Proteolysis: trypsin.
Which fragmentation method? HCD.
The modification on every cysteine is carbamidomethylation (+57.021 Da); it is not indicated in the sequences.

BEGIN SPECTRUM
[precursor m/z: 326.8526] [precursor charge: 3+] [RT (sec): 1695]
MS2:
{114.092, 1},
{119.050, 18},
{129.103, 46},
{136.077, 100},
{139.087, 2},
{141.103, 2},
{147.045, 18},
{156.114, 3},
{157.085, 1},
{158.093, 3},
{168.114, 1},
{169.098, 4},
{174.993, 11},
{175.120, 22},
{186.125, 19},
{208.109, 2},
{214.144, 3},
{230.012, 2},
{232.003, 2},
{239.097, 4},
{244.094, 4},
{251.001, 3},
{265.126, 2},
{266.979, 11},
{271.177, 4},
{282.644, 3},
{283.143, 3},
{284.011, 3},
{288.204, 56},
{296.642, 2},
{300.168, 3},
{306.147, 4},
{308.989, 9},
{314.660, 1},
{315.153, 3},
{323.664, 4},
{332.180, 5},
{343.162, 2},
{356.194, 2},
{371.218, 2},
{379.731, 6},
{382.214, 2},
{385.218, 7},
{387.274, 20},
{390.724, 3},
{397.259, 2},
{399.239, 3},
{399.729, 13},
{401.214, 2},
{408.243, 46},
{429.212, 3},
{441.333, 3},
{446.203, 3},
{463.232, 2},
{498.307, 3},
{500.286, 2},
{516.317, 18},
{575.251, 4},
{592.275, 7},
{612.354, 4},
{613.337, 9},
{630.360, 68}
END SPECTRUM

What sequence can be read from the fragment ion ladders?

The precursor has m/z 326.8526 and charge 3+, which gives a neutral mass of 977.536 Da.

Start at 19.018 (water plus a proton) and follow the y series from the C-terminus:
y1 175.120: +156.102 = R
y2 288.204: +113.084 = L/I
y3 387.274: +99.070 = V
y4 516.317: +129.043 = E
y5 630.360: +114.043 = N
How far from the last y ion to MH+? 348.18 = a gap, not read here

b ladder, read from the N-terminal end, beginning with a proton (1.007):
b? 463.232: +462.225 = a gap, not read here
b? 592.275: +129.043 = E
Difference between MH+ less water and the last b ion: 368.26 = a gap, not read here

The steps fix <gap 348.18>NEVLR, where a mass stands for residues that they leave open. Leu and Ile weigh the same, so both are written L.

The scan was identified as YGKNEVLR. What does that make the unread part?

- YGK: calculated 348.180, observed 348.18
Total: 977.529 Da calculated, 977.536 Da from the precursor.

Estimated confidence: confident
Annotated peaks:
175.120	y1
288.204	y2
387.274	y3
516.317	y4
630.360	y5
379.731	y6++
408.243	y7++
463.232	b4
592.275	b5
296.642	b5++
158.093	y1-NH3
271.177	y2-NH3
498.307	y4-H2O
612.354	y5-H2O
613.337	y5-NH3
371.218	y6-NH3++
399.239	y7-H2O++
399.729	y7-NH3++
446.203	b4-NH3
575.251	b5-NH3
186.125	int. GK
244.094	int. NE
300.168	int. GKN
343.162	int. NEV
429.212	int. GKNE
136.077	imm Y